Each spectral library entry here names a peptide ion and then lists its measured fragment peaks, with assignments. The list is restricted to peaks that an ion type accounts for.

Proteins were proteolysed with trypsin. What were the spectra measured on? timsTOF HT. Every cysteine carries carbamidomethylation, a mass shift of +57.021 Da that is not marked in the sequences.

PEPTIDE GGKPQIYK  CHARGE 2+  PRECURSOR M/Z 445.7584
648.372 ... 10000 y5; 890.512 ... 3005 precursor; 581.341 ... 2646 b6; 468.257 ... 1652 b5; 339.203 ... 1520 internal-PQI; 776.471 ... 1143 y6; 423.264 ... 1126 y3; 502.265 ... 1062 internal-PQIY
324.691 ... 851 y5(2+); 310.179 ... 842 y2; 226.120 ... 720 b3-17; 534.297 ... 578 y4-17; 744.400 ... 560 b7; 551.316 ... 472 y4; 716.405 ... 318 a7; 451.228 ... 255 b5-17
553.345 ... 250 a6; 408.736 ... 245 y7-17(2+); 564.314 ... 237 b6-17
Match confidence: confident, 99%

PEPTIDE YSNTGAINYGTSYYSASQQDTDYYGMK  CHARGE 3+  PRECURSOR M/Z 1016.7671
2341.965 ... 10000 y20; 707.338 ... 8730 b7; 594.253 ... 7329 b6; 1493.629 ... 7305 y13; 1800.775 ... 5479 b17; 1695.728 ... 5435 b16-18; 1120.445 ... 5391 y9; 1819.747 ... 5391 y15
984.435 ... 5366 b9; 1335.554 ... 5254 y11; 992.410 ... 5234 y8; 1656.681 ... 4700 y14; 776.324 ... 4031 y6; 335.170 ... 4009 y3; 668.271 ... 3586 y11(2+); 1032.939 ... 3340 y18(2+)
967.417 ... 3052 b9-17; 624.768 ... 2983 y10(2+); 804.346 ... 2961 b8-17; 1114.479 ... 2783 y19(2+); 1004.424 ... 2739 y17(2+); 1392.591 ... 2627 b13; 703.808 ... 2450 y12(2+); 576.236 ... 2405 b6-18
Match confidence: confident, 99%

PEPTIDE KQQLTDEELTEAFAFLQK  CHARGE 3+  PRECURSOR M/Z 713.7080
972.464 ... 10000 b8; 753.430 ... 9297 y6; 824.469 ... 8687 y7; 606.362 ... 6797 y5; 1054.556 ... 6196 y9; 535.324 ... 5840 y4; 1168.588 ... 5210 b10-18; 1085.547 ... 4771 b9
1297.621 ... 4080 b11-18; 1386.681 ... 3621 b12; 843.423 ... 3210 b7; 1315.635 ... 3047 b11; 953.508 ... 2159 y8; 593.803 ... 1952 b10(2+); 599.351 ... 1904 b5; 954.453 ... 1752 b8-18
1368.668 ... 1617 b12-18; 498.308 ... 1401 b4; 693.844 ... 1385 b12(2+); 944.471 ... 1259 a8; 388.258 ... 1179 y3; 767.383 ... 996 b13(2+); 696.361 ... 740 b6-18; 935.499 ... 661 y8-18
Match confidence: confident, 99%